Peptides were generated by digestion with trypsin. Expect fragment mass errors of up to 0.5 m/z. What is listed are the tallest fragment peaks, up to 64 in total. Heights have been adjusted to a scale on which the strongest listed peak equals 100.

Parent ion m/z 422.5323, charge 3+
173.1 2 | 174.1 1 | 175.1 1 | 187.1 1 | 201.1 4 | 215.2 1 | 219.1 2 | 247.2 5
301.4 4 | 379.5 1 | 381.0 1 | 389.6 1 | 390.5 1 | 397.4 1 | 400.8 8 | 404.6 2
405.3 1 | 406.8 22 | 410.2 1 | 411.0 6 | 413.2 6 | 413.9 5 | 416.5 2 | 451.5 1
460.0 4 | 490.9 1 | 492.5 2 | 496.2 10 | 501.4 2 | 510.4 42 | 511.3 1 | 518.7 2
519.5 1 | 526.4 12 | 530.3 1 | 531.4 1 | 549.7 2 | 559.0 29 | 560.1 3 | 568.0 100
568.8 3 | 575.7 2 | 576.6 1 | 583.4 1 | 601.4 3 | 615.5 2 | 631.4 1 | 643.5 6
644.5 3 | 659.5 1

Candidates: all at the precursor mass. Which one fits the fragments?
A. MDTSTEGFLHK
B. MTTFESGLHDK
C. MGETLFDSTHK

Answer: A
Number of matched b and y ions: 9 for A, 3 for B and 2 for C.

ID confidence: very high, 99%
Peak labels:
| m/z | ion |
|---|---|
| 601.4 | y5 |
| 460.0 | y8^2+ |
| 510.4 | y9^2+ |
| 568.0 | y10^2+ |
| 247.2 | b2 |
| 526.4 | y4-H2O |
| 559.0 | y10-H2O^2+ |
| 219.1 | a2 |